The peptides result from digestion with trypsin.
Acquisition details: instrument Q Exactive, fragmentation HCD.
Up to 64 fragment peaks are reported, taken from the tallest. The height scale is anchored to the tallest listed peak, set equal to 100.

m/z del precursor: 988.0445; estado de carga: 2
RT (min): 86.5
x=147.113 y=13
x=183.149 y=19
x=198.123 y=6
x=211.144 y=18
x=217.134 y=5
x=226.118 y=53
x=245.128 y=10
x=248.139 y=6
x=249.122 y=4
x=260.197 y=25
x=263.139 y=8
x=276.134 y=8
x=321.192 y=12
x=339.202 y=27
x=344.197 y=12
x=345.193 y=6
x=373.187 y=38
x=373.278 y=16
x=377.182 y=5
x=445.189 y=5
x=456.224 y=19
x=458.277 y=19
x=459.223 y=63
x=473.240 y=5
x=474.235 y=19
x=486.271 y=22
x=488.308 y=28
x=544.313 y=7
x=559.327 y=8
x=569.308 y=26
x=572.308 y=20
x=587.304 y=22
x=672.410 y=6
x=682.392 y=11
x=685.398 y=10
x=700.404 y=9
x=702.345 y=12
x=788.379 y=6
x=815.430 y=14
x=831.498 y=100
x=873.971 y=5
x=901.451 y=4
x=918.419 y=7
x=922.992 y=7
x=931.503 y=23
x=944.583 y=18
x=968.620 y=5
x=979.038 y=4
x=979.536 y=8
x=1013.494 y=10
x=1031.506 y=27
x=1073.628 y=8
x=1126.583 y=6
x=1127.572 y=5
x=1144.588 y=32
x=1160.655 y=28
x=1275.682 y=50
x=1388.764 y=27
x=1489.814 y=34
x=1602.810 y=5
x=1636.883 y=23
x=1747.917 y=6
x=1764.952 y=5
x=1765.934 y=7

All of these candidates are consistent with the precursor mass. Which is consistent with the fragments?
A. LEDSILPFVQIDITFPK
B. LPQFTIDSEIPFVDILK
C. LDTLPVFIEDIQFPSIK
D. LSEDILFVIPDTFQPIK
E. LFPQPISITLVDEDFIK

B, sequence LPQFTIDSEIPFVDILK. The matched b and y ions number 3 for A, 22 for B, 4 for C, 4 for D and 5 for E.

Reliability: secure, 99%
Assignments: y1 (147.113); y2 (260.197); y3 (373.278); y4 (488.308); y7 (831.498); y8 (944.583); y9 (1073.628); y10 (1160.655); y11 (1275.682); y12 (1388.764); y13 (1489.814); y14 (1636.883); y15 (1764.952); y16^2+ (931.503); b2 (211.144); b3 (339.202); b4 (486.271); b6 (700.404); b7 (815.430); b9 (1031.506); b10 (1144.588); b14 (1602.810); y15-NH3 (1747.917); y15-H2O^2+ (873.971); y16-NH3^2+ (922.992); b3-H2O (321.192); b5-H2O (569.308); b6-H2O (682.392); b9-H2O (1013.494); b10-H2O (1126.583); b10-NH3 (1127.572); a2 (183.149); a4 (458.277); a6 (672.410); parent-H2O^2+ (979.038); parent-NH3^2+ (979.536); int(PQ-CO) (198.123); int(PF-CO) (217.134); int(PQ) (226.118); int(PF) (245.128); int(QF-CO) (248.139); int(FT) (249.122); int(QF) (276.134); int(PFV) (344.197); int(PQF) (373.187); int(QFT) (377.182); int(IDSE) (445.189); int(PFVD) (459.223); int(PQFT) (474.235); int(PFVDI) (572.308); int(PQFTID) (702.345)